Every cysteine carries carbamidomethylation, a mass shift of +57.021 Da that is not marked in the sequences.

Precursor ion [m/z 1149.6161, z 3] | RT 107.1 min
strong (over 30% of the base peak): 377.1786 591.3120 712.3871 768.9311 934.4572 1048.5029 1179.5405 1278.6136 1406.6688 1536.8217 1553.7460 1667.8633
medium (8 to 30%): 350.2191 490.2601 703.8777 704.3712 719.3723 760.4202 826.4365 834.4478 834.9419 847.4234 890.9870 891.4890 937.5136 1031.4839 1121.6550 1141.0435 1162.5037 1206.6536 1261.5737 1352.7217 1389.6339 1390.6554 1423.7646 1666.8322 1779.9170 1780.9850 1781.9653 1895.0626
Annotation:
| m/z | ion |
|---|---|
| 377.1786 | y(3) +SDR |
| 490.2601 | y(4) +I |
| 591.3120 | y(5) +T |
| 719.3723 | y(6) +Q |
| 847.4234 | y(7) +Q |
| 934.4572 | y(8) +S |
| 1048.5029 | y(9) +N |
| 1179.5405 | y(10) +M |
| 1278.6136 | y(11) +V |
| 1406.6688 | y(12) +Q |
| 1553.7460 | y(13) +F |
| 1666.8322 | y(14) +L |
| 1779.9170 | y(15) +L |
| 350.2191 | b(3) +VLH |
| 937.5136 | b(8) |
| 1352.7217 | b(12) |
| 1423.7646 | b(13) +A |
| 712.3871 | b(13)++ |
| 768.9311 | b(14)++ +L |
| 1667.8633 | b(15) +M |
| 834.4478 | b(15)++ |
| 1780.9850 | b(16) +L |
| 890.9870 | b(16)++ |
| 1031.4839 | y(9)-NH3 |
| 1162.5037 | y(10)-NH3 |
| 1261.5737 | y(11)-NH3 |
| 1389.6339 | y(12)-NH3 |
| 1206.6536 | b(11)-H2O |
| 703.8777 | b(13)-NH3++ |
| 760.4202 | b(14)-NH3++ |
| 834.9419 | b(15)++ isotope |
| 891.4890 | b(16)++ isotope |
Candidate: VLHIVNFNTSVQALMLLFQVMNSQQTISDR, probability 0.90
Monoisotopic mass: 3445.7850 Da
Protein: CCAAT/enhancer-binding protein zeta (CEBPZ, Q03701)
Organism: Homo sapiens
Neutral mass: 3445.826 Da

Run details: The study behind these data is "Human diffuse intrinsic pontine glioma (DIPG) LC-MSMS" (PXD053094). Species of origin: Homo sapiens. The sample: material: anti-Flag immunoprecipitate from whole-cell lysate; extract: Flag affinity pull-down, SDS-PAGE gel bands. Proteins were proteolysed with trypsin. Acquisition details: instrument Q Exactive HF, fragmentation HCD.